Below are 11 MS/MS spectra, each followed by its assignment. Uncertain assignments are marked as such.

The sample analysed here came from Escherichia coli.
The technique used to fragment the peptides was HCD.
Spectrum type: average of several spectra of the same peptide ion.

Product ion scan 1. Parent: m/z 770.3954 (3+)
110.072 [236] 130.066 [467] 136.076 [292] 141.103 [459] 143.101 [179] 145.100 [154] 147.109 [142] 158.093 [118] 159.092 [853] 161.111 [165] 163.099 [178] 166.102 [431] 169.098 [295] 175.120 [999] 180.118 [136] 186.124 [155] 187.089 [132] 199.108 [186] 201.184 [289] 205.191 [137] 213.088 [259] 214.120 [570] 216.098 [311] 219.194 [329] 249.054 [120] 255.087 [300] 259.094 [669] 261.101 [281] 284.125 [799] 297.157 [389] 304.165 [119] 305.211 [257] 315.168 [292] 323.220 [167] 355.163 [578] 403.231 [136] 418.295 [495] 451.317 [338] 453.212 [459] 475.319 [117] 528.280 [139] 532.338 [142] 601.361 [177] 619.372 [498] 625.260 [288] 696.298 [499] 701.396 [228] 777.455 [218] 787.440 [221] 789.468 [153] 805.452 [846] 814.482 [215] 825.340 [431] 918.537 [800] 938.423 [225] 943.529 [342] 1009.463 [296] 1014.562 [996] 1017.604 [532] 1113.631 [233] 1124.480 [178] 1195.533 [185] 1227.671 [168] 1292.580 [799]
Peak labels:
imm Y	136.08
int. PA-CO	141.10
y1-NH3	158.09
imm W	159.09
int. PA	169.10
y1	175.12
int. PAD	284.13
whole tag	305.21
int. PADA	355.16
b1	418.30
y3	453.21
b2	475.32
b3	532.34
b4-H2O	601.36
b4	619.37
y5	625.26
y6	696.30
a5	777.46
b5-H2O	787.44
b5	805.45
y7	825.34
b6	918.54
y8	938.42
y9	1009.46
b7	1017.60
y10	1124.48
y11	1195.53
y12	1292.58
Rank 1: (+304.21)-IGGSWLVPADALEAGDYDR 99%
Elemental formula: C96[13C]7H157N26[15N]O33 | Matched intensity: 55% | Cleavages seen: 16 of 18

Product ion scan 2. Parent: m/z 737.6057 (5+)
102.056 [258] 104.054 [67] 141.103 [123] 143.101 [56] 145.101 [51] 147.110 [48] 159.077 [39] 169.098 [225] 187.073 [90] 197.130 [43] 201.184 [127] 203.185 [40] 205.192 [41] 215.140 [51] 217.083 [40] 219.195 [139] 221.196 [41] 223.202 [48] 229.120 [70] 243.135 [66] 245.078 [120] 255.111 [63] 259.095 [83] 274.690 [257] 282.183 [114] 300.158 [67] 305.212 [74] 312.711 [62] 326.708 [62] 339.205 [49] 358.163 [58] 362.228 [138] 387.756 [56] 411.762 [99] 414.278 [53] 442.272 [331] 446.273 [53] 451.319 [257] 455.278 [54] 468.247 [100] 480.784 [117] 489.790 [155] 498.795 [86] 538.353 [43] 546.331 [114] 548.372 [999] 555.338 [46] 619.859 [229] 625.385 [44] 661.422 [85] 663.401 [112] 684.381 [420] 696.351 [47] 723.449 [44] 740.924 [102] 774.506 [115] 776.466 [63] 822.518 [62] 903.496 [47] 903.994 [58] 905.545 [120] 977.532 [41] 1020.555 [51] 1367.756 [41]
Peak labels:
imm E	102.06
int. PA-CO	141.10
int. GT	159.08
int. PA	169.10
int. GE	187.07
int. LE-CO	215.14
int. DE-CO	217.08
int. ID	229.12
int. LE	243.14
int. DE	245.08
int. EE	259.10
y2++	274.69
int. PLA	282.18
int. IGE	300.16
whole tag	305.21
b3++	326.71
int. PAIG	339.21
int. EID	358.16
b4++	362.23
b5++	411.76
a1	414.28
b1	442.27
b6-H2O++	446.27
y1	451.32
b6++	455.28
int. PAIGE	468.25
b7-H2O++	489.79
b7++	498.80
b8-H2O++	546.33
y2	548.37
b8++	555.34
b9++	619.86
y3	663.40
b10++	684.38
b4	723.45
b11++	740.92
b5	822.52
b15-H2O++	903.50
b15-NH3++	903.99
y6	1020.56
b10	1367.76
Rank 1: (+304.21)-HPLAVSSLEELANGTFLPAIGEIDELDPK(+304.21) 99%
Elemental formula: C152[13C]14H267N39[15N]2O52 | Matched intensity: 78% | Cleavages seen: 14 of 28

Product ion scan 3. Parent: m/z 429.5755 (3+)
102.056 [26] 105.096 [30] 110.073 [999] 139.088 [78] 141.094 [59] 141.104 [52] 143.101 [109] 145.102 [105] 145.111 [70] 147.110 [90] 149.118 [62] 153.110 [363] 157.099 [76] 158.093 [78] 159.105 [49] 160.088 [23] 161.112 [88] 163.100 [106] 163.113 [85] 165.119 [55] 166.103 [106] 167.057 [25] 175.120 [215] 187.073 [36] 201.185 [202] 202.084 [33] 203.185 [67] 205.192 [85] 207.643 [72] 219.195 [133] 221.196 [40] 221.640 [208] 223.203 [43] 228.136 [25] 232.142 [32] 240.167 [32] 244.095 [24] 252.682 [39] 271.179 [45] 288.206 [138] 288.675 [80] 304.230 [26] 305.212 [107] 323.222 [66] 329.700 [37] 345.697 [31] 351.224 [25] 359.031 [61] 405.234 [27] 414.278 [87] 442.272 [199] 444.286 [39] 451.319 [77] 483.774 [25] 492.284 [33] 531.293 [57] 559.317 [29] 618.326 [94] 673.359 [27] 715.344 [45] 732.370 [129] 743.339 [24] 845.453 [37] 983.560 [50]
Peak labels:
imm E	102.06
imm H	110.07
y1-NH3	158.09
y1	175.12
int. GE	187.07
int. NS	202.08
b1++	221.64
int. LN	228.14
int. GGE	244.10
y2-NH3	271.18
y2	288.21
whole tag	305.21
a1	414.28
b1	442.27
y5	531.29
y6	618.33
y7-NH3	715.34
y7	732.37
y8	845.45
Rank 1: (+304.21)-HLNSGGELR 99%
Elemental formula: C47[13C]7H91N18[15N]O17 | Matched intensity: 46% | Cleavages seen: 6 of 8

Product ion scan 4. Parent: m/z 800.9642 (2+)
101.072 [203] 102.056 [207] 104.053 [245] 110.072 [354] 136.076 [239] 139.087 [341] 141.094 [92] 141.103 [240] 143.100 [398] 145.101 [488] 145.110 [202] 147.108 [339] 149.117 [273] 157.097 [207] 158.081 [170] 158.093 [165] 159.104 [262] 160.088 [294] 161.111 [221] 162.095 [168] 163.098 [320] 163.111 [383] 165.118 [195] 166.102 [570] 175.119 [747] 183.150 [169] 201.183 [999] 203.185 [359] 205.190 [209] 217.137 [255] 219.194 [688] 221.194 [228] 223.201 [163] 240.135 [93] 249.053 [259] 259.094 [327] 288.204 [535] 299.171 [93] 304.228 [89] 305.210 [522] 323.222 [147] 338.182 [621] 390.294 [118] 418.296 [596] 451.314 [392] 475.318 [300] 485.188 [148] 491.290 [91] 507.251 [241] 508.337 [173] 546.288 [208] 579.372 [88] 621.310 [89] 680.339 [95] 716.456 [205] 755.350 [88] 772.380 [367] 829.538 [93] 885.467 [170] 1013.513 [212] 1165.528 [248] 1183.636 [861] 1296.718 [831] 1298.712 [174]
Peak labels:
imm Q	101.07
imm E	102.06
y1-NH3	158.09
y1	175.12
y2	288.20
int. GIQ	299.17
whole tag	305.21
a1	390.29
b1	418.30
b2	475.32
int. PEEE	485.19
y4	546.29
b4	716.46
y6-NH3	755.35
y6	772.38
b5	829.54
y7	885.47
y8	1013.51
y10	1183.64
b9-NH3	1296.72
Rank 1: (+304.21)-IGIQLPEEEIR 99%
Elemental formula: C64[13C]7H121N18[15N]O22 | Matched intensity: 35% | Cleavages seen: 8 of 10

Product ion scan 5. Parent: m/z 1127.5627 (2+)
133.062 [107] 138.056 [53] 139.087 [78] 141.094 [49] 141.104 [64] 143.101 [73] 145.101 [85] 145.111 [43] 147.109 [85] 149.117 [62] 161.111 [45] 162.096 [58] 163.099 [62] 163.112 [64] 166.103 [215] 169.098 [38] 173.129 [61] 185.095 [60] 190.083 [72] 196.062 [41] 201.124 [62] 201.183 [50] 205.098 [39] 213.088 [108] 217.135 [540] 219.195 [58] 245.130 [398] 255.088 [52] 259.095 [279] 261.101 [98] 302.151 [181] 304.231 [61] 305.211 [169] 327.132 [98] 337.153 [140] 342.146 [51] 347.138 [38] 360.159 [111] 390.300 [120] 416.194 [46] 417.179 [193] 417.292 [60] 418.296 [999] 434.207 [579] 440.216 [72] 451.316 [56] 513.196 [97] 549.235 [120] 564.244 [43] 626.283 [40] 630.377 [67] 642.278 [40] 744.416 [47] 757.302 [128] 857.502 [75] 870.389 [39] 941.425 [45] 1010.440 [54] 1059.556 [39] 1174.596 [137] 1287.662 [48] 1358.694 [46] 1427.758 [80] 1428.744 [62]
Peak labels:
y1	133.06
int. IS-CO	173.13
int. PD-CO	185.10
y2	190.08
int. IS	201.12
int. FG	205.10
int. PD	213.09
int. PF-CO	217.14
int. PF	245.13
int. PFG	302.15
whole tag	305.21
int. PDN	327.13
y3	337.15
int. FDP	360.16
a1	390.30
y4-H2O	416.19
y4-NH3	417.18
b1	418.30
y4	434.21
int. PDNI	440.22
y5	549.24
b3	630.38
int. PDNISD	642.28
b4	744.42
b5	857.50
b7	1059.56
b8	1174.60
b9	1287.66
b10	1358.69
b11-H2O	1427.76
b11-NH3	1428.74
Rank 1: (+304.21)-IPDNISDDLASIFDPFGN 99%
Elemental formula: C94[13C]7H152N23[15N]O34 | Matched intensity: 68% | Cleavages seen: 13 of 17

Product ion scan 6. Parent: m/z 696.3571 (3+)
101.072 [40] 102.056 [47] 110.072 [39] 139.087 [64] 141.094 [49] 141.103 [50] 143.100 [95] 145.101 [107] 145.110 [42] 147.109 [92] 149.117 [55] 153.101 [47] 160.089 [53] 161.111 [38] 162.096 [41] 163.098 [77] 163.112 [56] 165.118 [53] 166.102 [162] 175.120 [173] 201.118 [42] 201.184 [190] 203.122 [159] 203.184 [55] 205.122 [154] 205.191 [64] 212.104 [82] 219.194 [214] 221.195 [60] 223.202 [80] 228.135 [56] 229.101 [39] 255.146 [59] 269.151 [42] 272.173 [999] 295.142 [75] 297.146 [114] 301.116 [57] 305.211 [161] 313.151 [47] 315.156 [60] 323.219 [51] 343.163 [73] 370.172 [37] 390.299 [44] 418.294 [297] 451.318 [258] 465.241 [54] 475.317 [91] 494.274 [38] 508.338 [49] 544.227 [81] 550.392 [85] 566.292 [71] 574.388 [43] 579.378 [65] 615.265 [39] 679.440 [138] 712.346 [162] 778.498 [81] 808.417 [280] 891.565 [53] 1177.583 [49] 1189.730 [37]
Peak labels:
imm E	102.06
y1	175.12
y2-NH3	255.15
y2	272.17
int. PNT-H2O	295.14
whole tag	305.21
int. PNT	313.15
y3-NH3	370.17
b1	465.24
b2	566.29
y6	712.35
b4	808.42
b8	1177.58
Rank 1: (+304.21)-C(+57.02)TIEPNTGVVPMPDPR 90%
Elemental formula: C82[13C]7H147N24[15N]O28S2 | Matched intensity: 35% | Cleavages seen: 7 of 15

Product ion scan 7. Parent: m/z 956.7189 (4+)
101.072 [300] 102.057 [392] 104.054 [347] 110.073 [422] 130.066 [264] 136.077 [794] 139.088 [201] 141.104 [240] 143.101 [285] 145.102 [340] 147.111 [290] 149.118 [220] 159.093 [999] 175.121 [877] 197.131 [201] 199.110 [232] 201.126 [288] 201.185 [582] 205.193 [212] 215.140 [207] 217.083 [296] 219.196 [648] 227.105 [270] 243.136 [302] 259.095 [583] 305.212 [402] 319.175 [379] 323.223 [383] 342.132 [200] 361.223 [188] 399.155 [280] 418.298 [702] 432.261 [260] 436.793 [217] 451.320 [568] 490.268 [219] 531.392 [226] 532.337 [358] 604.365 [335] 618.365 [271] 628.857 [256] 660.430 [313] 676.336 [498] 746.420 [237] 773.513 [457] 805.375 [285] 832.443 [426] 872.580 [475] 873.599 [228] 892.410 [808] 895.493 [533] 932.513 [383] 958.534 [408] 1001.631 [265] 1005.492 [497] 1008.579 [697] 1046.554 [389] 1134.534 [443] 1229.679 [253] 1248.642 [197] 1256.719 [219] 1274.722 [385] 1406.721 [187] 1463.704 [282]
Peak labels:
imm Q	101.07
imm E	102.06
imm M	104.05
imm W	159.09
y1	175.12
whole tag	305.21
y3	319.18
int. PEN(+0.98)	342.13
int. PEN(+0.98)G	399.16
y4	432.26
b3	604.37
y6	618.37
y7	746.42
b6	895.49
y8	932.51
b7	1008.58
y9	1046.55
b11	1406.72
Rank 1: (+304.21)-GEIFSGLPEN(+0.98)GIAIMNADNN(+0.98)DWLNWQSVIGSR 30% or (+304.21)-GEIFSGLPEN(+0.98)GIAIMN(+0.98)ADNNDWLNWQSVIGSR 30% or (+304.21)-GEIFSGLPEN(+0.98)GIAIMNADN(+0.98)NDWLNWQSVIGSR 25%
The fragments leave the site open.

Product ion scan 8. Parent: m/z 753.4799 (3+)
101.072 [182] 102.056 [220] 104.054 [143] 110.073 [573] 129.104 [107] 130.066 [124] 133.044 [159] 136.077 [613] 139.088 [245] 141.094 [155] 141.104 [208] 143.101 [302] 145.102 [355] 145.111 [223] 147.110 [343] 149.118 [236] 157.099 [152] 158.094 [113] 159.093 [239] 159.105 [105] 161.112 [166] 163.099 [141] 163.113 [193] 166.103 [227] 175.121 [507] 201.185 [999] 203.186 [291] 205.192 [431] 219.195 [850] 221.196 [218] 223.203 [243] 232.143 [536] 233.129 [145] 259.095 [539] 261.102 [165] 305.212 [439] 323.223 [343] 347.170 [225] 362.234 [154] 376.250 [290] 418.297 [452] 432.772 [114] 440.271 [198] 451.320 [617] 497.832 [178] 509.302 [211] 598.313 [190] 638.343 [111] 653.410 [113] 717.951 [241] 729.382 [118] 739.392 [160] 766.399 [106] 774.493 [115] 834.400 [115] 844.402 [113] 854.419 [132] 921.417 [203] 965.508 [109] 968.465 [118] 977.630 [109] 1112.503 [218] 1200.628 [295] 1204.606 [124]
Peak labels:
imm E	102.06
whole tag	305.21
b1	362.23
y1	451.32
b4++	497.83
b7++	653.41
b8++	717.95
b9++	774.49
b4-NH3	977.63
Rank 1: (+304.21)-GSLK(+304.21)PLTEIIFK(+304.21) 90%
Elemental formula: C85[13C]21H180N23[15N]3O26 | Matched intensity: 13% | Cleavages seen: 6 of 11

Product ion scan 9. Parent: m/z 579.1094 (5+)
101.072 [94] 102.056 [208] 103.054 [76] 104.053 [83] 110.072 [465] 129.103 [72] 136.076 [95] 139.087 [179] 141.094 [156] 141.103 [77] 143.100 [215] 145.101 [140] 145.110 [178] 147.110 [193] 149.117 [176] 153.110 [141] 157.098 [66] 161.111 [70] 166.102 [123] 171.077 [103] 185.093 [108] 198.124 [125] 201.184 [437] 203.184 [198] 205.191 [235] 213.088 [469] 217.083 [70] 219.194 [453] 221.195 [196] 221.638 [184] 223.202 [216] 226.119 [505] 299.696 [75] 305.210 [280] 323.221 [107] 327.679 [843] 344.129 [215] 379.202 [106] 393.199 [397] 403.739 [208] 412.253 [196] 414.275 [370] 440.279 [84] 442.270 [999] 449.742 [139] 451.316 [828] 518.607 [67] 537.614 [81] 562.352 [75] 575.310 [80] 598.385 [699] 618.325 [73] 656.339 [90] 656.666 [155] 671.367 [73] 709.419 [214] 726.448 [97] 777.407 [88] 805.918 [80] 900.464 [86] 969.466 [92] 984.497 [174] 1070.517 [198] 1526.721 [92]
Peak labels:
imm Q	101.07
imm E	102.06
imm M	104.05
imm H	110.07
int. PD-CO	185.09
int. PQ-CO	198.12
int. PD	213.09
int. DT	217.08
b1++	221.64
int. PQ	226.12
y2++	299.70
whole tag	305.21
b3++	327.68
int. PDM	344.13
b4++	393.20
y4-NH3++	403.74
y4++	412.25
a1	414.28
b1	442.27
b5++	449.74
y1	451.32
b11+++	518.61
b12+++	537.61
b13+++	575.31
y2	598.39
b14+++	618.33
b15+++	656.67
b9++	671.37
y3-NH3	709.42
y3	726.45
b11++	777.41
b12++	805.92
b15++	984.50
Rank 1: (+304.21)-HPDMLTSVRPN(+0.98)GLEDTPQFK(+304.21) 99%
Elemental formula: C113[13C]14H203N33[15N]2O39S | Matched intensity: 65% | Cleavages seen: 14 of 19

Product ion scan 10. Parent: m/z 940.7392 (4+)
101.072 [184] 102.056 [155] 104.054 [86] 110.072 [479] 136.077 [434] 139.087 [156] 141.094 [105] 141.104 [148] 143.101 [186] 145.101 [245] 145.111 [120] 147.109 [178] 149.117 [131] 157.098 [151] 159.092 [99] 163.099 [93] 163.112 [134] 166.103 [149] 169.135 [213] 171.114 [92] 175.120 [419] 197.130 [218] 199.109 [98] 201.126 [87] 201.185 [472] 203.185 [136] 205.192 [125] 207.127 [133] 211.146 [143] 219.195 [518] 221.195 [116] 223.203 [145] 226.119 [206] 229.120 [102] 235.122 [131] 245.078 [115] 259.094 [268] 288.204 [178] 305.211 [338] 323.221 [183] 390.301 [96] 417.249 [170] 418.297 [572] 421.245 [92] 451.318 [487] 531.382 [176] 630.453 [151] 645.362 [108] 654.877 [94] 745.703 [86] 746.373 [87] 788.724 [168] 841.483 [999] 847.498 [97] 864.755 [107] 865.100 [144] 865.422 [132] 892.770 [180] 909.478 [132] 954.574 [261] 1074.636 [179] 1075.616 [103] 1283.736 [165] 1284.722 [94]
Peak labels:
imm E	102.06
imm M	104.05
imm H	110.07
y1	175.12
y2	288.20
whole tag	305.21
a1	390.30
y3	417.25
b1	418.30
y7++	421.25
b2	531.38
b3	630.45
y5	645.36
b9++	654.88
b19+++	745.70
b20+++	788.72
y7	841.48
b5	847.50
b22+++	864.76
b22+++ isotope	865.10
b22+++ 2nd isotope	865.42
y8	954.57
b7	1074.64
y11	1283.74
y11 isotope	1284.72
Rank 1: (+304.21)-ILVC(+57.02)GLNPHAGEGGHMGTEEIDTIIPVLDELR 99%
Elemental formula: C156[13C]7H267N44[15N]O52S2 | Matched intensity: 44% | Cleavages seen: 16 of 31

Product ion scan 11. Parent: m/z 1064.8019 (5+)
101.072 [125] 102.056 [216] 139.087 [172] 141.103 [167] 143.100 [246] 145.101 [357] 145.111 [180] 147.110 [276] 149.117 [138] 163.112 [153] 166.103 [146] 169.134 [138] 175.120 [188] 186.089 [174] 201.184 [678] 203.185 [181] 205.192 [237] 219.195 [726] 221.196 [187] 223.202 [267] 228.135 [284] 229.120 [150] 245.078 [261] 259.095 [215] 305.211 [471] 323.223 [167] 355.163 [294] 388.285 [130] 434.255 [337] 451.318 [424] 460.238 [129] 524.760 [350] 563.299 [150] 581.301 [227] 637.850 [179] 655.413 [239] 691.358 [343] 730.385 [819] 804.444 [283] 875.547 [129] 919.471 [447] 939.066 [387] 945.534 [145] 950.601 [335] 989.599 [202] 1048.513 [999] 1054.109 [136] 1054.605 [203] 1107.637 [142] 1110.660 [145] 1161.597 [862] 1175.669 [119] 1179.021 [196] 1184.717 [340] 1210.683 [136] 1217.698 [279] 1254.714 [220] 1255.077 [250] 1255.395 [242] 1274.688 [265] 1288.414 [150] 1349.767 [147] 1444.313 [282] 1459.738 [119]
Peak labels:
imm Q	101.07
imm E	102.06
whole tag	305.21
int. PEQ	355.16
b1	434.26
y1	451.32
b2	563.30
y3	655.41
b3	691.36
b4	804.44
b5	919.47
y11++	939.07
y6	950.60
y12++	989.60
b6	1048.51
y13++	1054.11
y13++ isotope	1054.61
y14++	1110.66
b7	1161.60
y8	1184.72
y16++	1210.68
y25+++	1254.71
b8	1274.69
y20++	1444.31
b10	1459.74
Rank 1: (+304.21)-EEQLDELLNAVDITLK(+304.21)PEQIAELETPYK(+304.21)PHPVVGFK(+304.21) 99%
Elemental formula: C215[13C]28H392N56[15N]4O71 | Matched intensity: 46% | Cleavages seen: 20 of 35